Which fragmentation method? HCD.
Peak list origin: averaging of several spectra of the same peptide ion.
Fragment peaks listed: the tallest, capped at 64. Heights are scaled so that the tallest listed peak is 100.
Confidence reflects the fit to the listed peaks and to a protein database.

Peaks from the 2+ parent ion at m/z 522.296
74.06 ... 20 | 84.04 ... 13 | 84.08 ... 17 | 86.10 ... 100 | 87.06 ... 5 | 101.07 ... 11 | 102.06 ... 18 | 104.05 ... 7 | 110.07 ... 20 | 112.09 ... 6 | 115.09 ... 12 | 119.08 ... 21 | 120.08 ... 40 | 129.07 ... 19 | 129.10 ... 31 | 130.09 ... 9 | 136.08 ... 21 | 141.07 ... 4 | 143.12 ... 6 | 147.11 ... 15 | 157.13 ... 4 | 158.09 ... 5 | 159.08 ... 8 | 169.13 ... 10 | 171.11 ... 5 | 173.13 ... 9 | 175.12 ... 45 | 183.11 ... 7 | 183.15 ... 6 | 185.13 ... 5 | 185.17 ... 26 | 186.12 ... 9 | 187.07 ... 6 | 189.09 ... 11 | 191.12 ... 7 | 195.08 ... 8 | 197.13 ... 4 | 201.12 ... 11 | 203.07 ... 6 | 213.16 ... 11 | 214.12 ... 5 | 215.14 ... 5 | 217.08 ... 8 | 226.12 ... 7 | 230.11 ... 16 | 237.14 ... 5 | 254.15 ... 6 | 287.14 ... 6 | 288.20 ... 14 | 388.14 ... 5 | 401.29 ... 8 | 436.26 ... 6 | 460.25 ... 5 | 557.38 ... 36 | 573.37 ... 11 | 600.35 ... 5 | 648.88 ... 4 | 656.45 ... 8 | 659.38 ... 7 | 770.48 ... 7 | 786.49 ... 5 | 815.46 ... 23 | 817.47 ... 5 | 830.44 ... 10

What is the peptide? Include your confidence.
AGE[Oxidation]NVGVLLR
Probability correct: 99%

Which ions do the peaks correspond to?
immonium L/I: 86.10
y1: 175.12
y5: 557.38
b2: 129.07
y2: 288.20
a2: 101.07
y3: 401.29
y6: 656.45
y7: 770.48
immonium R-NH3: 112.09
y1-NH3: 158.09
immonium N: 87.06
b4: 388.14

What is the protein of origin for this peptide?
Elongation factor Tu 2 (tufB, P0CE48), residues 271 to 280; it is shared, with other genes numbering 1.

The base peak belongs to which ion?
The ion observed at m/z 86.10 is immonium L/I. It represents the immonium ion of leucine or isoleucine.

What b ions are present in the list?
b2 and b4.